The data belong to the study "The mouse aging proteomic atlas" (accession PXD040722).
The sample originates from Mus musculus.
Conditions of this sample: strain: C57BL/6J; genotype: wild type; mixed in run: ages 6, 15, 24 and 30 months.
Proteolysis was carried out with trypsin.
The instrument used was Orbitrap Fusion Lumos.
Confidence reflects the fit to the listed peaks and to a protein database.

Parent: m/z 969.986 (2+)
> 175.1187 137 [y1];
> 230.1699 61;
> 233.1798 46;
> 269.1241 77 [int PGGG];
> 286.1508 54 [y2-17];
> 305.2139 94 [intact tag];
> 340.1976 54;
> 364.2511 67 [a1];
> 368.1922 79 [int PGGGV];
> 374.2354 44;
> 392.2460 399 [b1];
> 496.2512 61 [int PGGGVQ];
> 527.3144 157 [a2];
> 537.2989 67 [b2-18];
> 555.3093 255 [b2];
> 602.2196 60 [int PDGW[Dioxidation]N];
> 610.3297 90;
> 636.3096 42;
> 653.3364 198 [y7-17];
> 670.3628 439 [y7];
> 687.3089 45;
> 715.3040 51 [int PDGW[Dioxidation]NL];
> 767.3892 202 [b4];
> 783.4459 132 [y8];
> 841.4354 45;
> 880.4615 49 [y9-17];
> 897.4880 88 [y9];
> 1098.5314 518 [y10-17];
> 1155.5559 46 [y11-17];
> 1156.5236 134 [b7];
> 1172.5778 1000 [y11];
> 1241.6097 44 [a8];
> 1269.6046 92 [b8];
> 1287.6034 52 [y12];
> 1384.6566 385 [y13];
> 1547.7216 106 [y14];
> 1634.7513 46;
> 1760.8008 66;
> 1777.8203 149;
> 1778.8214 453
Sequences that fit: {"[TMTpro]-SYPDGW[Dioxidation]NLPGGGVQR": "highly likely"}
Modified residues: a TMTpro tag on the N-terminus and dioxidation on W6
Molecular formula: C79[13C]7H128N22[15N]2O27
Calculated monoisotopic mass: 1937.9556 Da
Backbone bonds with an ion: 8 of 14
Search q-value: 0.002